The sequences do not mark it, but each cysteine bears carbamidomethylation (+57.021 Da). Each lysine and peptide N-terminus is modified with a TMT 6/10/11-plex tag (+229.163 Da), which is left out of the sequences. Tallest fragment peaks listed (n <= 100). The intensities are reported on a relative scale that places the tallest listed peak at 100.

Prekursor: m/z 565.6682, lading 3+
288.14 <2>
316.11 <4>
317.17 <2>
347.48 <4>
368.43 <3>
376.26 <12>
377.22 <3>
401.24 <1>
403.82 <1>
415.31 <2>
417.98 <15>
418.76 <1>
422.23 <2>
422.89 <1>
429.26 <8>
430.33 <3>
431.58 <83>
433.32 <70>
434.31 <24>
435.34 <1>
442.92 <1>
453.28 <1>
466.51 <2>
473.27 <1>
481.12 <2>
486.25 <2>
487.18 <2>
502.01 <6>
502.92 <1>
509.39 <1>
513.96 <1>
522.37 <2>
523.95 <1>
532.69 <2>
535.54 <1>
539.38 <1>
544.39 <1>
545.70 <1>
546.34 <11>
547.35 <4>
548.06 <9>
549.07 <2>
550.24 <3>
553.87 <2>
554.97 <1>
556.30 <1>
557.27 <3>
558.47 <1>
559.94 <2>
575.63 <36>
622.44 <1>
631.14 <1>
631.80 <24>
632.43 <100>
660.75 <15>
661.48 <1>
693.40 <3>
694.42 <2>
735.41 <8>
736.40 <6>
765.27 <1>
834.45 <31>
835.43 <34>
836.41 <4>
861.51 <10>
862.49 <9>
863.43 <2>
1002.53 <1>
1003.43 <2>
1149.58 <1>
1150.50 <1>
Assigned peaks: 376.26 [y1]; 433.32 [y2]; 546.34 [y3]; 693.40 [y4]; 861.51 [y6]; 431.58 [y6^2]; 735.41 [b4]; 834.45 [b5]; 417.98 [b5^2]; 466.51 [b6^2]; 502.01 [b7^2]; 575.63 [b8^2]; 631.80 [b9^2]; 660.75 [b10^2]; 377.22 [y1 iso1]; 434.31 [y2 iso1]; 547.35 [y3 iso1]
Call: DYNLVPAFLGK - firm, 99%
Calculated monoisotopic mass: 1693.9809 Da | Explained intensity: 59% | Species: Homo sapiens | Measured neutral mass: 1693.983 Da | Order not fixed by the main ion series: D1-L4

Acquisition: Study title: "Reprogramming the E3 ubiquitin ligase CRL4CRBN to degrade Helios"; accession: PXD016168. The biological material was derived from Homo sapiens. The sample: run type: fraction series; strain: Jurkat; material: cells; health: T-cell acute lymphoblastic leukemia cell line; time: 4 hours; tmt channels: vehicle (DMSO) x3, ALV1 1 µM, ALV2 1 µM; fraction: 1. The digesting enzyme was trypsin. Mass spectrometer: Orbitrap Fusion Lumos. Fragmentation method: CID. Fragment m/z values are accurate only to about 0.5.